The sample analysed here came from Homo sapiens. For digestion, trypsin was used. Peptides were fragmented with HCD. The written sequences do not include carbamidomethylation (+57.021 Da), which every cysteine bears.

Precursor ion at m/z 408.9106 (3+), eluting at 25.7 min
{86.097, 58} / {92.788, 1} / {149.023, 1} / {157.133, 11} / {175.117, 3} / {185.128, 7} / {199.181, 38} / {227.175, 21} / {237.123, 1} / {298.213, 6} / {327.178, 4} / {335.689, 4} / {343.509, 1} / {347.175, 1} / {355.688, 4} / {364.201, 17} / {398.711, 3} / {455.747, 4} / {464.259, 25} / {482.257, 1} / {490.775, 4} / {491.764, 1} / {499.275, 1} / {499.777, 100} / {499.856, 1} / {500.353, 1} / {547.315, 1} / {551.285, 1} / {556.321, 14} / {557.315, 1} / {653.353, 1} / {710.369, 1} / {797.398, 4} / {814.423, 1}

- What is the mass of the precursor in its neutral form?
  1223.710 Da, found by subtracting 1.00728 from the m/z and multiplying the difference by 3.

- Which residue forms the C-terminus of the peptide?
  It is arginine (R).

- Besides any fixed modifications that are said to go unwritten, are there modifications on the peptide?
  Yes, specifically methylation on R11.

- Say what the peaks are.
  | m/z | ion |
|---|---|
| 175.12 | y1 |
| 335.69 | y7++ |
| 364.20 | y8++ |
| 814.42 | y9 |
| 464.26 | y10++ |
| 499.78 | y11++ |
| 556.32 | y12++ |
| 227.18 | b2 |
| 298.21 | b3 |
| 499.28 | y5-NH3 |
| 653.35 | y7-NH3 |
| 327.18 | y7-NH3++ |
| 710.37 | y8-NH3 |
| 355.69 | y8-NH3++ |
| 797.40 | y9-NH3 |
| 398.71 | y9-H2O++ |
| 455.75 | y10-NH3++ |
| 490.78 | y11-H2O++ |
| 547.32 | y12-H2O++ |
| 199.18 | a2 |
| 157.13 | internal-LA-CO |
| 185.13 | internal-LA |
| 86.10 | immonium L/I |

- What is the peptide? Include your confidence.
  LLALSGPGGGR[+14.0157]GR (prob. 0.98)

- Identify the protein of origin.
  Pinin (PNN, Q9H307), residues 44 to 56.

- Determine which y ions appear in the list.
  y1, y7, y8, y9, y10, y11 and y12.

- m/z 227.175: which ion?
  The ion at m/z 227.175 is b2, corresponding to the first 2 residues (LL), charge 1+.